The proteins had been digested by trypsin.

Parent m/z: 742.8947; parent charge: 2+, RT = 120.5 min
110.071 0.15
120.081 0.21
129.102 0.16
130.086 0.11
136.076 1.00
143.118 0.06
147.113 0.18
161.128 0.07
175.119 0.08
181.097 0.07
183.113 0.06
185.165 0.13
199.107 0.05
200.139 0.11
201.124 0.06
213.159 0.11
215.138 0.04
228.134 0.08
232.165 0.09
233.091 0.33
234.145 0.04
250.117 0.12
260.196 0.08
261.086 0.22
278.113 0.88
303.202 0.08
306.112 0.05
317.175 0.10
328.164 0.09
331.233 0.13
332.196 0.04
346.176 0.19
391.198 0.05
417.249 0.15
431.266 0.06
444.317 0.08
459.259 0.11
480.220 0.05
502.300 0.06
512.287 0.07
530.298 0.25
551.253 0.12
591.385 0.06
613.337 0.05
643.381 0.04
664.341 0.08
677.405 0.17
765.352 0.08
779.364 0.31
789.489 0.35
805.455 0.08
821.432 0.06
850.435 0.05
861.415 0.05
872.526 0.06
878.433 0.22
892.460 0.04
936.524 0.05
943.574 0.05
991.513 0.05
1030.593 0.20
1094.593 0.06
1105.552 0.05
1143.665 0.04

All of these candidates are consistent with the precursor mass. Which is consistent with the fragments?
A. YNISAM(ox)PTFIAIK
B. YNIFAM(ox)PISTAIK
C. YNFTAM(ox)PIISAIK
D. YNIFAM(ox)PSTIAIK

It is A, YNISAM(ox)PTFIAIK. A count of matched b and y ions gives 10 for A, 6 for B, 4 for C and 7 for D.

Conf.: confident, 99%
Identified fragments:
120.081: imm F
129.102: y1-H2O
130.086: y1-NH3
136.076: imm Y
147.113: y1
181.097: internal-PT-H2O
183.113: internal-IS-H2O
199.107: internal-PT
200.139: internal-NI-CO
201.124: internal-IS
228.134: internal-NI
250.117: a2
260.196: y2
261.086: b2-NH3
278.113: b2
306.112: internal-SAM(ox)
328.164: internal-PTF-H2O
331.233: y3
332.196: internal-FIA
346.176: internal-PTF
391.198: b3
444.317: y4
459.259: internal-PTFI
530.298: internal-PTFIA
591.385: y5
643.381: internal-PTFIAI
789.489: y7
872.526: y8-CH4SO
936.524: y8
1030.593: y10-CH4SO
1094.593: y10